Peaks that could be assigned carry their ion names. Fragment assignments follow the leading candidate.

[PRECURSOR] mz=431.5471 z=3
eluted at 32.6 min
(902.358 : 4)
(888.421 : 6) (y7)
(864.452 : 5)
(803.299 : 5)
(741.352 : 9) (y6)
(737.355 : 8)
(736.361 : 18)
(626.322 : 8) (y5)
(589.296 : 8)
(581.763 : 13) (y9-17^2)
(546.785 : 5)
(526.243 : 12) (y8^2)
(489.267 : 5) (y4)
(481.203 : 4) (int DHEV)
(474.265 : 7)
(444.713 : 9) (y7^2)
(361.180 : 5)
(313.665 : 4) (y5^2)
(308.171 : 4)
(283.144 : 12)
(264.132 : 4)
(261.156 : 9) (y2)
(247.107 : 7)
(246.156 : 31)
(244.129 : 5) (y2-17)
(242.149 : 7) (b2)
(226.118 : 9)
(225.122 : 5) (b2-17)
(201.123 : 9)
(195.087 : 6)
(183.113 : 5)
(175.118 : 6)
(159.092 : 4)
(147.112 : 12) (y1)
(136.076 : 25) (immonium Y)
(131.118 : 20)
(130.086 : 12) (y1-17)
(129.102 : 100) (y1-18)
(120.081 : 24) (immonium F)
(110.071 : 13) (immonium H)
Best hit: LQYFDHEVNK (confidence 99%)
Theoretical neutral mass: 1291.6197 Da
Error: -0.2 ppm
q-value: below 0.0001
Observed mass: 1291.619 Da
Order taken from the database: L1-Q2, E7-V8
Looks chimeric with: AKDIKFDIDAR (3+, m/z 431.24): 175.12 = y1 | 246.16 = y2 | 361.18 = y3 | 474.27 = y4 | 589.30 = y5 | 736.36 = y6 | 864.45 = y7

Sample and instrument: Derived from Maribacter sp. MAR_2009_72. The sample: strain: MAR_2009_72 (DSM 29384); material: cells; medium: HaHa_100V with 0.3 g/L casamino acids; treatment: galactose; dose: 2 g/L; time: harvest at OD600 0.25. Digest: trypsin. Acquisition: HCD on Q Exactive HF.